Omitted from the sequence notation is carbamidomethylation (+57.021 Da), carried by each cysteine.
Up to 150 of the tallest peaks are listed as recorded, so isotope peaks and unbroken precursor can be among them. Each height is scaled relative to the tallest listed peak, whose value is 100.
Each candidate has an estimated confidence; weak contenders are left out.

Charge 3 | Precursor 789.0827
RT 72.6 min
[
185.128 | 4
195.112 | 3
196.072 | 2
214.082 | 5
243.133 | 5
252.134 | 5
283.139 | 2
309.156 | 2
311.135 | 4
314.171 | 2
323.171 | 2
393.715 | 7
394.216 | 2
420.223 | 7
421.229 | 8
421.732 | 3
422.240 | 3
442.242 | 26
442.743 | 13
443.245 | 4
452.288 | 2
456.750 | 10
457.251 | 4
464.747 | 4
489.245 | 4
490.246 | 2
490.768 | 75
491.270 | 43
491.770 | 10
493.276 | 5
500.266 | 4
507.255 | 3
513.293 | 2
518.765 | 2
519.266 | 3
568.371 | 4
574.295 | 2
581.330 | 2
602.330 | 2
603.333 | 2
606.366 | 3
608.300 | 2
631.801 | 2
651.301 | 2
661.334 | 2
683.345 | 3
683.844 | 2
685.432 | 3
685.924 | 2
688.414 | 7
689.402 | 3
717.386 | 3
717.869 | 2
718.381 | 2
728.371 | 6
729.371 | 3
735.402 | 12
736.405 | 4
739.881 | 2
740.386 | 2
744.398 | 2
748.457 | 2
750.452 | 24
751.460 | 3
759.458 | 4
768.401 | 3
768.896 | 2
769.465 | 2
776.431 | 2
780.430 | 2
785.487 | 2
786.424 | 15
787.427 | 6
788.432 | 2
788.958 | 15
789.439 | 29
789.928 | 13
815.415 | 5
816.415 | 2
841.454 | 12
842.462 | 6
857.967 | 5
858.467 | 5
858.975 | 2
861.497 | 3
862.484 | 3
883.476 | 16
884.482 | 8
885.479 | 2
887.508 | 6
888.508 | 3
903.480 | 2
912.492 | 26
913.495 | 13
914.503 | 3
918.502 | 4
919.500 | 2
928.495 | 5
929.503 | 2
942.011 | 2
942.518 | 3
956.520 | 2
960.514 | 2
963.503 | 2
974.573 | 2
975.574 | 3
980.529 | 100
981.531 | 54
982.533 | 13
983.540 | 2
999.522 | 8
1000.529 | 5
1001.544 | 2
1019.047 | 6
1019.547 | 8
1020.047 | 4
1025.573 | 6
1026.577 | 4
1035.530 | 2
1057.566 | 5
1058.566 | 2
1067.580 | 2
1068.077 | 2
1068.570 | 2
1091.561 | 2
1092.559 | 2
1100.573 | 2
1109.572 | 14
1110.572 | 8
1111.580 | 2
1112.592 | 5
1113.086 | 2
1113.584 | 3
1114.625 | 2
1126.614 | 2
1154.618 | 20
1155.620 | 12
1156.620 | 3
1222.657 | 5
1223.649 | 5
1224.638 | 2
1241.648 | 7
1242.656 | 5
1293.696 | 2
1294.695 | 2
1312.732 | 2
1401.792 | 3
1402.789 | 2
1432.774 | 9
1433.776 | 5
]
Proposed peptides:
  (carb)-TSPPGPAPGPGLALEPPPGLASWR, good, 90%
Elemental formula: C108H165N29O31
Taxon: Homo sapiens
Observed mass: 2364.226 Da
Interpreted peaks: int. LA at 185.13, int. PP at 195.11, b2-H2O at 214.08, int. LE at 243.13, int. PPG at 252.13, int. PGPG at 309.16, b3-H2O at 311.14, int. ALE at 314.17, int. PGPA at 323.17, y7++ at 393.72, y7++ isotope at 394.22, int. PPGPA at 420.22, int. PGPGL at 422.24, y8++ at 442.24, y8++ isotope at 442.74, y8++ 2nd isotope at 443.25, int. PGLAL at 452.29, y9++ at 490.77, y9++ isotope at 491.27, y9++ 2nd isotope at 491.77, int. PGPGLA at 493.28, y4 at 519.27, int. PGLALE at 581.33, y7 at 786.42, y7 isotope at 787.43, y7 2nd isotope at 788.43, y17++ at 857.97, y17++ isotope at 858.47, y17++ 2nd isotope at 858.98, y8 at 883.48, y8 isotope at 884.48, y8 2nd isotope at 885.48, y19++ at 942.01, y19++ isotope at 942.52, y9-NH3 at 963.50, y9 at 980.53, y9 isotope at 981.53, y9 2nd isotope at 982.53, y9 3rd isotope at 983.54, y21++ at 1019.05, y21++ isotope at 1019.55, y21++ 2nd isotope at 1020.05, y22++ at 1067.58, y22++ isotope at 1068.08, y22++ 2nd isotope at 1068.57, y10-H2O at 1091.56, y10-H2O isotope at 1092.56, y10 at 1109.57, y10 isotope at 1110.57, y10 2nd isotope at 1111.58, y11 at 1222.66, y12 at 1293.70, y12 isotope at 1294.70

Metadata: The sample comes from Homo sapiens. Sample conditions: strain: BT-474; material: cultured breast cancer cells; extract: full proteome, hydrophilic strong anion exchange fractionation; fraction: 4. Enzyme used for proteolysis: trypsin. Fragmentation method: HCD.